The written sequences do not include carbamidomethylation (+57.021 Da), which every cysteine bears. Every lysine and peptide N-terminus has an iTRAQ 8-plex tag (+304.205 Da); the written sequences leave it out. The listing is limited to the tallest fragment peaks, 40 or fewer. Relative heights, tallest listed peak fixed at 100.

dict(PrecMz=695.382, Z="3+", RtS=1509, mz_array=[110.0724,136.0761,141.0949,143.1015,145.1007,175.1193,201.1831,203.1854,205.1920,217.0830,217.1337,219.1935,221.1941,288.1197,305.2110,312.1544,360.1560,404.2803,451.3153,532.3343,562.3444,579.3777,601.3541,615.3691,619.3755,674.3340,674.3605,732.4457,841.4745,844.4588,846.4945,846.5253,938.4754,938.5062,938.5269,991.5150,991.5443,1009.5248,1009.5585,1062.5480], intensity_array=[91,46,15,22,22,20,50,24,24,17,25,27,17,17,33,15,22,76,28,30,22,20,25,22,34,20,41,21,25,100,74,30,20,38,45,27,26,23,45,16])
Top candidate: VQSINYHPFDQK (99%)
Mods: only the fixed ones; Calculated mass: 2083.1312 Da; Matched intensity: 51%; Bond coverage: 10 of 11; Protein match: Olfactomedin-like domain-containing protein (OLFM4, A0ABI7YQ45); Location: 472-483; Observed mass: 2083.124 Da
Peaks accounted for: [(110.0724, "immonium H"), (404.2803, "b1"), (846.4945, "b5"), (136.0761, "immonium Y"), (938.5269, "y5"), (1009.5585, "b6"), (619.3755, "b3"), (305.2110, "cleaved tag"), (532.3343, "b2"), (451.3153, "y1"), (991.5443, "b6-H2O"), (601.3541, "b3-H2O"), (841.4745, "y4"), (360.1560, "int(PFD)"), (562.3444, "y2-NH3"), (732.4457, "b4"), (579.3777, "y2")]

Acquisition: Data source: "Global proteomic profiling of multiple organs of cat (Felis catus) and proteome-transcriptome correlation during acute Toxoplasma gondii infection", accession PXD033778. The specimen is from Felis catus. Sample details: time: 7 days post-infection. Digest: trypsin. Instrument used: TripleTOF 5600.